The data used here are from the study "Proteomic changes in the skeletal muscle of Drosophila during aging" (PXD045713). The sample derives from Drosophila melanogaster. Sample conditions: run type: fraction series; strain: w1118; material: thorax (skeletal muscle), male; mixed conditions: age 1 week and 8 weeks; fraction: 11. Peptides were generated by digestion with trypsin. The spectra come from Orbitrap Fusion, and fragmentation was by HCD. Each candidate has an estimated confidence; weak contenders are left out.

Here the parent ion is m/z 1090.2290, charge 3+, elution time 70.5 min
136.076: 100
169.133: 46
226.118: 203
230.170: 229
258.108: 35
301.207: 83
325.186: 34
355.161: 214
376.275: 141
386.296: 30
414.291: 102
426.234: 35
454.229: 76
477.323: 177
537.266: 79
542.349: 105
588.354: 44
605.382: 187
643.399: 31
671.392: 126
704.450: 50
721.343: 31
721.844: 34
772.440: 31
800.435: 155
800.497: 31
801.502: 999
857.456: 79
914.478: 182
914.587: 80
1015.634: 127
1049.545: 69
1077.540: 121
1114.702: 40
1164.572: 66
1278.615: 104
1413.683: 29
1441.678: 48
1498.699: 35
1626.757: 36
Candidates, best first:
#1 [TMT6plex]-AIQEEGGYSNYGQSSPQEVTIPVQTK[TMT6plex] | confident
Elemental formula: C137[13C]8H228N34[15N]2O49
Monoisotopic mass: 3267.6665 Da
Intensity explained: 95%
Cleavages seen: 21 of 25
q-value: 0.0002
Organism: Drosophila melanogaster
Observed mass: 3267.665 Da
Order taken from the database: S14-E18
Interpreted peaks: 136.08: immonium Y, 226.12: internal PQ, 230.17: intact tag, 258.11: internal QE, 301.21: b1, 325.19: internal PVQ, 355.16: internal PQE, 376.28: y1, 386.30: a2, 414.29: b2, 426.23: internal PVQT, 454.23: internal PQEV, 477.32: y2, 542.35: b3, 588.35: y3-NH3, 605.38: y3, 643.40: a4, 671.39: b4, 704.45: y4, 772.44: a5, 800.44: b5, 801.50: y5, 857.46: b6, 914.48: b7, 914.59: y6, 1015.63: y7, 1049.55: a8, 1077.54: b8, 1114.70: y8, 1164.57: b9, 1278.62: b10, 1413.68: a11, 1441.68: b11, 1498.70: b12, 1626.76: b13